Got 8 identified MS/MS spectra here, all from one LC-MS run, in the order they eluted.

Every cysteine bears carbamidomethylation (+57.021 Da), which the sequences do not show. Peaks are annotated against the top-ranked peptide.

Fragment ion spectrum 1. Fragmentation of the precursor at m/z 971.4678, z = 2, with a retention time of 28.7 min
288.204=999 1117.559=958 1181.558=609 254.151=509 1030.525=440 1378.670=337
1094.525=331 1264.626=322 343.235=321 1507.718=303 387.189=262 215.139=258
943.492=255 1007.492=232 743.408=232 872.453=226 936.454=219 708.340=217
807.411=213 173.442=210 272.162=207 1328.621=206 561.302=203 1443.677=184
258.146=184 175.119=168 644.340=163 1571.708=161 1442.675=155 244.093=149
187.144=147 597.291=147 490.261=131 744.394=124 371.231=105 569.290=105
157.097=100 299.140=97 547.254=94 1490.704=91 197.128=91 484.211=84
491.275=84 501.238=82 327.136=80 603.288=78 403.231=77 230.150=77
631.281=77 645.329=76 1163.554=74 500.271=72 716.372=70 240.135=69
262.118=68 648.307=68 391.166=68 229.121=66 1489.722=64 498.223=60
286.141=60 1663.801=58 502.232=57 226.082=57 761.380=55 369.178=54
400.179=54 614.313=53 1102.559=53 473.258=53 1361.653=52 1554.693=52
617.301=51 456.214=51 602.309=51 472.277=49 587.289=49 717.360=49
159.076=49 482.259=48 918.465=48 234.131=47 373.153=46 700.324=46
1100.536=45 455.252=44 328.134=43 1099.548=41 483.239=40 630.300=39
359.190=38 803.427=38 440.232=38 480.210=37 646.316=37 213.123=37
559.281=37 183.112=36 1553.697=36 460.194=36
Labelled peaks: y(1) +R = 175.119 | y(2) +L = 288.204 | y(3) +D = 403.231 | y(4) +S = 490.261 | y(5) +A = 561.302 | y(6) +M(+15.99) = 708.340 | y(7) +V = 807.411 | y(8) +E = 936.454 | y(9) +A = 1007.492 | y(10) +S = 1094.525 | y(11) +S = 1181.558 | y(12) +F = 1328.621 | y(13) +N = 1442.675 | y(14) +E = 1571.708 | b(2) +IT = 215.139 | b(3) +G = 272.162 | b(4) +V = 371.231 | b(5) +E = 500.271 | b(6) +N = 614.313 | b(7) +F = 761.380 | y(6)-64 = 644.340 | y(7)-64 = 743.408 | y(8)-64 = 872.453 | y(9)-64 = 943.492 | y(10)-64 = 1030.525 | y(11)-64 = 1117.559 | y(11)-18 = 1163.554 | y(12)-64 = 1264.626 | y(13)-64 = 1378.670 | y(14)-64 = 1507.718 | y(14)-18 = 1553.697 | y(14)-17 = 1554.693 | y(16)-64 = 1663.801 | b(2)-18 = 197.128 | b(3)-18 = 254.151 | b(5)-18 = 482.259 | b(6)-17 = 597.291 | a(2) = 187.144 | a(4) = 343.235 | a(5) = 472.277 | int. GV = 157.097 | int. TG = 159.076 | int. EN-18 = 226.082 | int. VE = 229.121 | int. TGV-18 = 240.135 | int. EN = 244.093 | int. TGV = 258.146 | int. NF = 262.118 | int. GVE = 286.141 | int. ENF-18 = 373.153 | int. TGVE = 387.189 | int. ENF = 391.166 | y(13) isotope = 1443.677
Possible peptides:
1. ITGVENFSSAEVM(+15.99)ASDLR - 0.99
Modified residues: oxidation on M13; Calculated mass: 1940.9150 Da; Bond coverage: 16 of 17

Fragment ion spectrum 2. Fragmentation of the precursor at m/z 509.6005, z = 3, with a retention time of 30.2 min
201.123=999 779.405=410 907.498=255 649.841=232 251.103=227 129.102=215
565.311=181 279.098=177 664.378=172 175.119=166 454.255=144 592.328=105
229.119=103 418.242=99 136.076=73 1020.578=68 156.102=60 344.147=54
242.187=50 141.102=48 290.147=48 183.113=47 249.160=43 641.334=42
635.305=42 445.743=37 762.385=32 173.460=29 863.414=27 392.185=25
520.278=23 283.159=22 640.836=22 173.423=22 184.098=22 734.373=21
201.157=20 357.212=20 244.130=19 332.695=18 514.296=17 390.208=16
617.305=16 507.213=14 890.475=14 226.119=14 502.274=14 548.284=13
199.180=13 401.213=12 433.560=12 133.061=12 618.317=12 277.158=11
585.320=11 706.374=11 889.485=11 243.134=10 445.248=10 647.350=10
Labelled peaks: y(1) +R = 175.119 | y(2) +D = 290.147 | y(3) +K = 418.242 | y(4) +F = 565.311 | y(4)(2+) = 283.159 | y(5) +V = 664.378 | y(5)(2+) = 332.695 | y(6) +D = 779.405 | y(6)(2+) = 390.208 | y(7) +K = 907.498 | y(7)(2+) = 454.255 | y(8) +L = 1020.578 | y(9)(2+) +Y = 592.328 | y(10)(2+) +D = 649.841 | b(2) +DI = 229.119 | b(3) +D = 344.147 | b(4) +Y = 507.213 | b(7) +LKD = 863.414 | y(3)-17 = 401.213 | y(4)-17 = 548.284 | y(5)-17 = 647.350 | y(6)-17 = 762.385 | y(7)-18 = 889.485 | y(7)-17 = 890.475 | y(7)-18(2+) = 445.248 | y(7)-17(2+) = 445.743 | y(10)-18(2+) = 640.836 | y(10)-17(2+) = 641.334 | a(2) = 201.123 | int. LK = 242.187 | int. KD = 244.130 | int. DY-28 = 251.103 | int. DY = 279.098 | int. LKD = 357.212 | int. IDY = 392.185 | int. DYLK = 520.278 | imm(Y) = 136.076
Possible peptides:
1. DIDYLKDVFKDR - 0.99
Modified residues: none; Calculated mass: 1525.7777 Da; Bond coverage: 10 of 11

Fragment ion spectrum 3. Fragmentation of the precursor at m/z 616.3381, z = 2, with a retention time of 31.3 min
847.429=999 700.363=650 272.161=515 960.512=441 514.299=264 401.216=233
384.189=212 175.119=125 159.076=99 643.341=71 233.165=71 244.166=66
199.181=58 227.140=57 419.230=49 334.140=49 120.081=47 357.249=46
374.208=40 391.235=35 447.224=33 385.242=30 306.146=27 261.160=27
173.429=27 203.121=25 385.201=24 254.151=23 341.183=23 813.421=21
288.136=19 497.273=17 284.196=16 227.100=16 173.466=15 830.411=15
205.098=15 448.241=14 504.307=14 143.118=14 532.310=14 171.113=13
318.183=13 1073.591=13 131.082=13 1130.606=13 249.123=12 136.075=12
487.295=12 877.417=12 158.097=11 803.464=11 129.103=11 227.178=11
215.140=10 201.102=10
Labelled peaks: y(1) +R = 175.119 | y(3) +PE = 401.216 | y(4) +I = 514.299 | y(5) +E = 643.341 | y(6) +G = 700.363 | y(7) +F = 847.429 | y(8) +I = 960.512 | y(9) +I = 1073.591 | y(10) +G = 1130.606 | b(2) +TG = 159.076 | b(3) +I = 272.161 | b(4) +I = 385.242 | b(5) +F = 532.310 | y(3)-17 = 384.189 | y(4)-17 = 497.273 | y(7)-17 = 830.411 | b(3)-18 = 254.151 | a(2) = 131.082 | a(3) = 244.166 | a(4) = 357.249 | int. GI-28 = 143.118 | int. GI = 171.113 | int. FG = 205.098 | int. IF-28 = 233.165 | int. IF = 261.160 | int. GII = 284.196 | int. IFG = 318.183 | int. FGE = 334.140 | int. IFGE = 447.224 | imm(F) = 120.081
Possible peptides:
1. TGIIFGEIPER - 0.99
Modified residues: none; Calculated mass: 1230.6608 Da; Bond coverage: 9 of 10

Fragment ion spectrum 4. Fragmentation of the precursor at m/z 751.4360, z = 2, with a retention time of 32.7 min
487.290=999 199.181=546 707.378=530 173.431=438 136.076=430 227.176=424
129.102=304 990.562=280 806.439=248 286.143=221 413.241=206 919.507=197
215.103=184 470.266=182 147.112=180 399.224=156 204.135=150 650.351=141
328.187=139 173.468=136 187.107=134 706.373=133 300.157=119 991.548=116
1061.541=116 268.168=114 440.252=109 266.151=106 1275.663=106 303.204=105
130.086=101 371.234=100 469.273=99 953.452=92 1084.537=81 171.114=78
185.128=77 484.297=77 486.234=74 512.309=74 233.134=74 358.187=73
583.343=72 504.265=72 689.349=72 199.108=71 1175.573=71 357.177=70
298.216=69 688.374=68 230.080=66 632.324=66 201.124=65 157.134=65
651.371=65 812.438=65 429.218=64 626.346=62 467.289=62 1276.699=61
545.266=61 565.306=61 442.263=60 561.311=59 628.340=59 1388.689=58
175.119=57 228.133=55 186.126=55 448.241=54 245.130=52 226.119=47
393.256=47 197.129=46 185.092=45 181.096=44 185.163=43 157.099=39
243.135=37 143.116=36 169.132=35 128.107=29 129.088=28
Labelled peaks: y(1) +K = 147.112 | y(2) +G = 204.135 | y(3) +V = 303.204 | y(5) +PS = 487.290 | y(6) +Y = 650.351 | y(7) +G = 707.378 | y(8) +V = 806.439 | y(10) +AL = 990.562 | b(2) +LL = 227.176 | b(3) +A = 298.216 | b(4) +D = 413.241 | b(5) +V = 512.309 | b(6) +A = 583.343 | y(1)-18 = 129.102 | y(1)-17 = 130.086 | y(2)-18 = 186.126 | y(2)-17 = 187.107 | y(5)-18 = 469.273 | y(5)-17 = 470.266 | a(2) = 199.181 | int. VG = 157.099 | int. LA-28 = 157.134 | int. VA = 171.114 | int. PS = 185.092 | int. LA = 185.128 | int. DV = 215.103 | int. ADV = 286.143 | int. LAD = 300.157 | int. ADVA = 357.177 | int. LADV = 399.224 | imm(Y) = 136.076
Possible peptides:
1. LLADVALVGYPSVGK - 0.99
Modified residues: none; Calculated mass: 1500.8552 Da; Bond coverage: 12 of 14

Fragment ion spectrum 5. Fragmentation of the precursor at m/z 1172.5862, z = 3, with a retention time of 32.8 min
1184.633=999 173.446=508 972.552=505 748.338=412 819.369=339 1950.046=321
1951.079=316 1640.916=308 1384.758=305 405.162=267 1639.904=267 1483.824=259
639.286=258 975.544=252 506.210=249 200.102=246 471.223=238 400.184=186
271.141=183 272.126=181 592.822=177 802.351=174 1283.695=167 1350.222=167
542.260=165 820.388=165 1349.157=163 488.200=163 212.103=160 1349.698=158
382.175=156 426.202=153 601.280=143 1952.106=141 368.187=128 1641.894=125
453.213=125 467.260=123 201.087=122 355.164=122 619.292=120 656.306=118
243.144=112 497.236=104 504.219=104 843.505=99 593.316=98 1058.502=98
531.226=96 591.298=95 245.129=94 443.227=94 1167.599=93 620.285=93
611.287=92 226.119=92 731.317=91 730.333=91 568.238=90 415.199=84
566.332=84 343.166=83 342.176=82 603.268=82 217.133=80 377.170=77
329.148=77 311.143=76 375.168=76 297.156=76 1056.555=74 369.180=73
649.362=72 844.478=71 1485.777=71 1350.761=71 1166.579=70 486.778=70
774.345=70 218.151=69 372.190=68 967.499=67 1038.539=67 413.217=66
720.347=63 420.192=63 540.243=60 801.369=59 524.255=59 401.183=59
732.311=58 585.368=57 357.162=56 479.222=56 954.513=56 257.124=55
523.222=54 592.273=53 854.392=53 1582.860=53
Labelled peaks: y(2) +AK = 218.151 | y(7) = 843.505 | y(8) +E = 972.552 | y(8)(2+) = 486.778 | y(10) +PD = 1184.633 | y(10)(2+) = 592.822 | y(11) +V = 1283.695 | y(12) +T = 1384.758 | y(13) +V = 1483.824 | y(14) +V = 1582.860 | y(15) +G = 1639.904 | y(18) +PNV = 1950.046 | y(18)(2+) = 975.544 | b(3) +AGA = 200.102 | b(4) +A = 271.141 | b(5) +E = 400.184 | b(6) +A = 471.223 | b(7) +A = 542.260 | b(8) +N = 656.306 | b(9) +Y = 819.369 | y(10)-17 = 1167.599 | b(5)-18 = 382.175 | b(6)-18 = 453.213 | b(7)-18 = 524.255 | b(9)-17 = 802.351 | a(4) = 243.144 | a(5) = 372.190 | a(6) = 443.227 | precursor-18(3+) = 1166.579 | int. AAN = 257.124 | int. AAE = 272.126 | int. GAAE = 329.148 | int. NYP = 375.168 | int. DER = 401.183 | int. PFC = 405.162 | int. AANY = 420.192 | int. PNVGV = 467.260 | int. PFCT = 506.210 | int. PNVGVV = 566.332 | int. PFCTI = 619.292 | int. PFCTIE = 748.338 | y(15) isotope = 1640.916
Possible peptides:
1. AGAAEAANYPFCTIEPNVGVVTVPDERLNELAK - 0.99
Modified residues: only the fixed ones; Calculated mass: 3514.7402 Da; Bond coverage: 17 of 32

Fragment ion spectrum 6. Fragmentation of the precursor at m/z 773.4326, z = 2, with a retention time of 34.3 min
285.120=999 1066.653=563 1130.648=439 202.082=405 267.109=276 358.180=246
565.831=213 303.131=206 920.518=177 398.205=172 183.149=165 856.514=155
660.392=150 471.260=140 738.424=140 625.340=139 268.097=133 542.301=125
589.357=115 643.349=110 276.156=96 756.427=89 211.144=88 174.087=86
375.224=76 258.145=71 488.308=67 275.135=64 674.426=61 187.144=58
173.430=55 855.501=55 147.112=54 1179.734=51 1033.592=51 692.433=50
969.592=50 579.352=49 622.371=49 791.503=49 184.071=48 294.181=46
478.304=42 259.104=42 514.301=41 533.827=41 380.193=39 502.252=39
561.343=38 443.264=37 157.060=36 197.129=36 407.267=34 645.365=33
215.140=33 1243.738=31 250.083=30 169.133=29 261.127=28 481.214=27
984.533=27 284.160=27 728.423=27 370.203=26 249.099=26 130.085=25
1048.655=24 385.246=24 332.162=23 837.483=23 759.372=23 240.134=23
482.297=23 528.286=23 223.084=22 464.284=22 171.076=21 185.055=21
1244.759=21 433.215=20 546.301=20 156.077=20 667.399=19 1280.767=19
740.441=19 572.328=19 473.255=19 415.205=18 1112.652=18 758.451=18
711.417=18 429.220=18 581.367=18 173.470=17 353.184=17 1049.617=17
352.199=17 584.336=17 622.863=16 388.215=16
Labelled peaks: y(1) +K = 147.112 | y(2) +E = 276.156 | y(3) +V = 375.224 | y(4) +L = 488.308 | y(5) +T = 589.357 | y(6) +A = 660.392 | y(8) +M(+15.99)I = 920.518 | y(9) +I = 1033.592 | y(10) +P = 1130.648 | y(10)(2+) = 565.831 | y(11) +L = 1243.738 | y(11)(2+) = 622.371 | b(2) +NS = 202.082 | b(3) +T = 303.131 | y(1)-17 = 130.085 | y(2)-18 = 258.145 | y(5)-17 = 572.328 | y(8)-64 = 856.514 | y(10)-64 = 1066.653 | y(10)-18 = 1112.652 | y(10)-64(2+) = 533.827 | y(11)-64 = 1179.734 | b(2)-18 = 184.071 | b(2)-17 = 185.055 | b(3)-18 = 285.120 | b(4)-18 = 398.205 | a(2) = 174.087 | a(3) = 275.135 | int. LP-28 = 183.149 | int. TL-28 = 187.144 | int. TL-18 = 197.129 | int. LP = 211.144 | int. TL = 215.140 | int. IM(+15.99) = 261.127 | int. M(+15.99)IA = 332.162 | int. PIM(+15.99) = 358.180 | int. ATLV = 385.246 | int. M(+15.99)IAT = 433.215 | int. PIM(+15.99)IA = 542.301 | int. PIM(+15.99)IAT = 643.349
Possible peptides:
1. NSTLPIM(+15.99)IATLVEK - 0.99
Modified residues: oxidation on M7; Calculated mass: 1544.8484 Da; Bond coverage: 11 of 13

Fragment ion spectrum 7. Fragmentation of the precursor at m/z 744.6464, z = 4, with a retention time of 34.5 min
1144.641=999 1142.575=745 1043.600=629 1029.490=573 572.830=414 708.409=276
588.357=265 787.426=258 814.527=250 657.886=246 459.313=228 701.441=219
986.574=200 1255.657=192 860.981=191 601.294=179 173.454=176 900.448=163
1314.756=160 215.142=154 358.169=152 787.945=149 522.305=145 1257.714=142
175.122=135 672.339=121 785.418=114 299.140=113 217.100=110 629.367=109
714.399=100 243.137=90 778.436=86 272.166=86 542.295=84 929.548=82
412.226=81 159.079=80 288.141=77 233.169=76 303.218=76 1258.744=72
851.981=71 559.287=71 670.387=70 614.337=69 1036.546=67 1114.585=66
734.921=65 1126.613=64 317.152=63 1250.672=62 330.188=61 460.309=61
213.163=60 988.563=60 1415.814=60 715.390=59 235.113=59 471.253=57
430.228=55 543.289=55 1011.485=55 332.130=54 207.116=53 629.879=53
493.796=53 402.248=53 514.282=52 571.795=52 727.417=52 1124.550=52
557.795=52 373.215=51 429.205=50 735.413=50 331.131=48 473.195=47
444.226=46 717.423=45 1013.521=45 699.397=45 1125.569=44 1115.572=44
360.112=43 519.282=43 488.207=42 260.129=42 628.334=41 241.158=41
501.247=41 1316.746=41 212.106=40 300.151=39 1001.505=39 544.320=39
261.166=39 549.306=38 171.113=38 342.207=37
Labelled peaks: y(1) +R = 175.122 | y(2) +K = 303.218 | y(4) +GV = 459.313 | y(5) +E = 588.357 | y(6) +L = 701.441 | y(7) +L = 814.527 | y(8) +D = 929.548 | y(9) +G = 986.574 | y(9)(2+) = 493.796 | y(10) +G = 1043.600 | y(10)(2+) = 522.305 | y(11) +T = 1144.641 | y(11)(2+) = 572.830 | y(12) +I = 1257.714 | y(12)(2+) = 629.367 | y(13) +G = 1314.756 | y(13)(2+) = 657.886 | y(14) +T = 1415.814 | y(14)(2+) = 708.409 | y(17)(2+) +FSA = 860.981 | b(2) +LE = 243.137 | b(3) +D = 358.169 | b(4) +L = 471.253 | b(5) +A = 542.295 | b(6) +K = 670.387 | b(7) +D = 785.418 | b(8) +D = 900.448 | b(9) +E = 1029.490 | b(10) +I = 1142.575 | b(10)(2+) = 571.795 | b(11) +I = 1255.657 | b(11)(2+) = 628.334 | y(14)-18(2+) = 699.397 | y(15)-18(2+) = 734.921 | y(15)-17(2+) = 735.413 | y(16)-18(2+) = 778.436 | y(17)-18(2+) = 851.981 | b(9)-18 = 1011.485 | b(10)-18 = 1124.550 | a(2) = 215.142 | a(10) = 1114.585 | int. SA = 159.079 | int. GI = 171.113 | int. FS-28 = 207.116 | int. FS-18 = 217.100 | int. FS = 235.113 | int. SAT = 260.129 | int. TGI = 272.166 | int. SATG = 317.152 | int. TGGD = 331.131 | int. DLL = 342.207 | int. DDE = 360.112 | int. TGIT = 373.215 | int. EDLA = 429.205 | int. DDEI = 473.195 | int. KDDE = 488.207
Possible peptides:
1. LEDLAKDDEIIFSATGITGGDLLEGVKR - 0.99
Modified residues: none; Calculated mass: 2974.5499 Da; Bond coverage: 23 of 27

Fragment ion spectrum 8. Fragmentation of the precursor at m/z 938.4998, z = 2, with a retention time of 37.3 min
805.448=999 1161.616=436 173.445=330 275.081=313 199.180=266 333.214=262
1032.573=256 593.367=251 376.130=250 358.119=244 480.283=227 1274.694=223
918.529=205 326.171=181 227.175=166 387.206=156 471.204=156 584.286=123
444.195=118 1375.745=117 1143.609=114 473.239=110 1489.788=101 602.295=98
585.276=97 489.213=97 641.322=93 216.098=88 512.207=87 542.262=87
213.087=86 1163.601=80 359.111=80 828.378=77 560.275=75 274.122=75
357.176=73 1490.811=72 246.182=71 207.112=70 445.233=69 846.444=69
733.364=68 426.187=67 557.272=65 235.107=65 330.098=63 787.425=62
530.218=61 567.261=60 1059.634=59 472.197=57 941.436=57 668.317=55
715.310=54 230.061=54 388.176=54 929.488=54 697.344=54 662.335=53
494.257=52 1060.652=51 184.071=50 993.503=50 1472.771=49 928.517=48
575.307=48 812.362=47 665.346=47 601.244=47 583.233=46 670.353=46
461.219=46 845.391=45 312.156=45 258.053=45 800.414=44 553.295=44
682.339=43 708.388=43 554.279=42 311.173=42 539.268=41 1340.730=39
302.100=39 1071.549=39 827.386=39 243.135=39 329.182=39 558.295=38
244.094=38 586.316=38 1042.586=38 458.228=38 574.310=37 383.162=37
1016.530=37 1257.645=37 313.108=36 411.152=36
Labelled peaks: y(2) +VK = 246.182 | y(3) +S = 333.214 | y(4) +F = 480.283 | y(5) +L = 593.367 | y(6) +D = 708.388 | y(7) +P = 805.448 | y(8) +L = 918.529 | y(9) +N = 1032.573 | y(10) +E = 1161.616 | y(11) +I = 1274.694 | y(12) +T = 1375.745 | y(13) +N = 1489.788 | b(2) +LL = 227.175 | b(3) +C = 387.206 | b(5) +NT = 602.295 | b(9) = 1071.549 | y(10)-18 = 1143.609 | y(13)-17 = 1472.771 | b(5)-18 = 584.286 | b(5)-17 = 585.276 | b(8)-17 = 941.436 | a(2) = 199.180 | precursor-18(2+) = 929.488 | int. FS-28 = 207.112 | int. PD = 213.087 | int. NT = 216.098 | int. FS = 235.107 | int. IE = 243.135 | int. EN = 244.094 | int. LC = 274.122 | int. CN = 275.081 | int. NTI-18 = 311.173 | int. LPD = 326.171 | int. NTI = 329.182 | int. IEN = 357.176 | int. CNT-18 = 358.119 | int. CNT = 376.130 | int. NTIE = 458.228 | int. PDLF = 473.239 | int. LCNT = 489.213 | int. PDLFS = 560.275
Possible peptides:
1. LLCNTIENLPDLFSVK - 0.99
Modified residues: only the fixed ones; Calculated mass: 1874.9812 Da; Bond coverage: 13 of 15

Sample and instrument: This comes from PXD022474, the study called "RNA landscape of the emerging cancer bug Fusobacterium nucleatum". Species sampled: Fusobacterium nucleatum subsp. nucleatum ATCC 23726. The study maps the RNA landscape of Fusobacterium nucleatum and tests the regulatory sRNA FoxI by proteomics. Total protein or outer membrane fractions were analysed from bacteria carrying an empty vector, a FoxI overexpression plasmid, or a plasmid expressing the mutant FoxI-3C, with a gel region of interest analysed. The sample: strain: ATCC 23726. Proteins were digested with trypsin. These are HCD spectra acquired on Orbitrap Fusion.